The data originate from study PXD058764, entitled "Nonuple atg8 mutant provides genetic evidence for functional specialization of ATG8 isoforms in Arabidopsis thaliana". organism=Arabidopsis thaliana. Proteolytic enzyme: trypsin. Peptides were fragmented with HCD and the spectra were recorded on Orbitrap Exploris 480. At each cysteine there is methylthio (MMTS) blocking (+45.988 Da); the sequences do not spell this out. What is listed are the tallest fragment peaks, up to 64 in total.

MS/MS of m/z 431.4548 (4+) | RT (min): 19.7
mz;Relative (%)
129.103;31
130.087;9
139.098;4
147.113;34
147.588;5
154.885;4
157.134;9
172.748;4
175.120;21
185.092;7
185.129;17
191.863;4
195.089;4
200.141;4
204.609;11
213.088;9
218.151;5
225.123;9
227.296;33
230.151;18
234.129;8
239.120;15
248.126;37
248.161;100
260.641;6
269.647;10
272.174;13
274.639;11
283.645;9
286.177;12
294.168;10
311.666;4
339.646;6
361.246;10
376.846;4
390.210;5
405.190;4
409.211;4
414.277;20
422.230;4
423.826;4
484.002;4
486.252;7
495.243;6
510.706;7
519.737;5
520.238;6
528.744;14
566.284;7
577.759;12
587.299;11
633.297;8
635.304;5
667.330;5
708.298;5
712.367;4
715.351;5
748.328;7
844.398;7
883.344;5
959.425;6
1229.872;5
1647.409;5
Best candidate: RHNSATPDEQTHMAK
How sure: 99%
Formula: C69H111N25O25S | Monoisotopic mass: 1721.7904 Da | Mass error: -0.2 ppm | Explained intensity: 37% | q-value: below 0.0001 | Precursor neutral mass: 1721.790 Da | Order not fixed by the main ion series: R1-H2, H12-M13
Fragment matches:
y1-H2O: 129.103
y1-NH3: 130.087
y1: 147.113
b2²⁺: 147.588
y2-H2O: 200.141
b3²⁺: 204.609
y2: 218.151
b4²⁺: 248.126
b5-H2O²⁺: 274.639
b5²⁺: 283.645
b2: 294.168
y4: 486.252
b4: 495.243
y9-H2O²⁺: 519.737
y9-H2O²⁺ isotope: 520.238
y9²⁺: 528.744
b5: 566.284
y5: 587.299
b6: 667.330
PDEQTH internal: 708.298
y6: 715.351
y7: 844.398
y8: 959.425